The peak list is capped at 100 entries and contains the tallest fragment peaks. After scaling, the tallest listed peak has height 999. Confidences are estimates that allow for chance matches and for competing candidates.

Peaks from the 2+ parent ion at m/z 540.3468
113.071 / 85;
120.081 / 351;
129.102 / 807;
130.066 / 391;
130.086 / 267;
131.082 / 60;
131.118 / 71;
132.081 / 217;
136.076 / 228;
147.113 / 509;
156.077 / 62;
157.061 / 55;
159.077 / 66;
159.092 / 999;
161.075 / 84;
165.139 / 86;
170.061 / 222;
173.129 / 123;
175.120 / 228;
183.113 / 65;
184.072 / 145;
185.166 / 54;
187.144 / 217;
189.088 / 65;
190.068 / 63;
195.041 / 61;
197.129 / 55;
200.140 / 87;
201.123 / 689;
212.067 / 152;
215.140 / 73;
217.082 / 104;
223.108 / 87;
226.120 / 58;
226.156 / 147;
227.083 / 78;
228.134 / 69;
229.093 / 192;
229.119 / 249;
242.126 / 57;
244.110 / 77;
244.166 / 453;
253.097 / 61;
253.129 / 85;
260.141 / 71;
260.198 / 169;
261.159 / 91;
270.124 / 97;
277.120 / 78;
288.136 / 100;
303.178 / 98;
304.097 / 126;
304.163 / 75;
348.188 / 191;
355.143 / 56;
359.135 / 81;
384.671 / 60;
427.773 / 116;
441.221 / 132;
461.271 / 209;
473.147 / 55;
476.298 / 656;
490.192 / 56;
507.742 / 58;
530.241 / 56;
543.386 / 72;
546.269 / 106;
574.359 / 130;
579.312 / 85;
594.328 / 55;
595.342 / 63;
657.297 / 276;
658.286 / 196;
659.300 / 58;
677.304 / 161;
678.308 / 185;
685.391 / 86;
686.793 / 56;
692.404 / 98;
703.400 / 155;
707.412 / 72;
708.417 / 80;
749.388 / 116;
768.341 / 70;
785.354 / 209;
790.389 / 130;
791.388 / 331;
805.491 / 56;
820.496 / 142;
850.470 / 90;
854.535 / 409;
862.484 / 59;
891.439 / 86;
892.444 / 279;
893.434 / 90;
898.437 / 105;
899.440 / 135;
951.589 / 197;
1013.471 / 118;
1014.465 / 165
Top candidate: KPPVDGIILK
Reliability: 0.99
Competing matches: none found
Modifications: none
Chemical formula: C51H90N12O13
Monoisotopic mass: 1078.6750 Da
Order not shown by the fragments: P3-D5
Assigned peaks: 129.102 (y1-H2O), 130.086 (y1-NH3), 147.113 (y1), 226.156 (b2), 260.198 (y2), 427.773 (y8++), 476.298 (y9++), 543.386 (y5), 594.328 (b6), 707.412 (b7), 820.496 (b8), 854.535 (y8), 951.589 (y9)
Another precursor seems to contribute: VEWGMDLQSEHER/3 at m/z 539.25, with 175.120 (y1), 229.119 (b2), 304.163 (y2), 441.221 (y3), 657.297 (y5), 785.354 (y6), 898.437 (y7), 1013.471 (y8)

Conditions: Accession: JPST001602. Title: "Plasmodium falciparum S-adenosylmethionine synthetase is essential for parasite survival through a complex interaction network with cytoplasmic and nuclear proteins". The digesting enzyme was trypsin. For these spectra the fragmentation method was HCD.